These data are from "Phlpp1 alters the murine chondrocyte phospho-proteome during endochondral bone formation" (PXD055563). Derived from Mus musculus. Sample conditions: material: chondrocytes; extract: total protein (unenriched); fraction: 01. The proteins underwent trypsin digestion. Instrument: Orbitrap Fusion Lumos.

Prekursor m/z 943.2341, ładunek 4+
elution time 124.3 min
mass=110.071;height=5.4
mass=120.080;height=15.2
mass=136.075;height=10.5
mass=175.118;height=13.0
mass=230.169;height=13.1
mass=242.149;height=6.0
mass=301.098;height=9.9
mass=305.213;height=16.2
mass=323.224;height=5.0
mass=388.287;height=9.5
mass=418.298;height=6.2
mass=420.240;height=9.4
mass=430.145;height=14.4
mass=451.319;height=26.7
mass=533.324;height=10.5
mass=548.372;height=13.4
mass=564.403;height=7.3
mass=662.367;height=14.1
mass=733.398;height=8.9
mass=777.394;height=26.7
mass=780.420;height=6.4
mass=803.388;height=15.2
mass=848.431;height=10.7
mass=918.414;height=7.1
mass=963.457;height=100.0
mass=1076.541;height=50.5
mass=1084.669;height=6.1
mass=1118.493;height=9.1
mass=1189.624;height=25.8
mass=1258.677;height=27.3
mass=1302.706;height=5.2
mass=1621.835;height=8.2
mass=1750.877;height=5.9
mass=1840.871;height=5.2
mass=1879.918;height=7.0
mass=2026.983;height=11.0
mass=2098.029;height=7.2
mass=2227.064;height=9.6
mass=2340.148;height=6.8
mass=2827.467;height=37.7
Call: (+304.21)-DLEDADLLIQLEAFEEAK(+304.21)AEDEEELQR 99%
Chemical formula: C151[13C]14H263N35[15N]4O60
Matched intensity: 65%
Backbone bonds with an ion: 20 of 26
Taxon: Mus musculus
Precursor neutral mass: 3768.907 Da
Identified fragments: 175.118 [y1], 803.388 [y6], 918.414 [y7], 1118.493 [y9], 1621.835 [y11], 1750.877 [y12], 1879.918 [y13], 2026.983 [y14], 2098.029 [y15], 2227.064 [y16], 2340.148 [y17], 420.240 [b1], 533.324 [b2], 662.367 [b3], 777.394 [b4], 848.431 [b5], 963.457 [b6], 1076.541 [b7], 1189.624 [b8], 1302.706 [b9], 242.149 [int IQ], 120.080 [Imm-F], 305.213 [whole tag]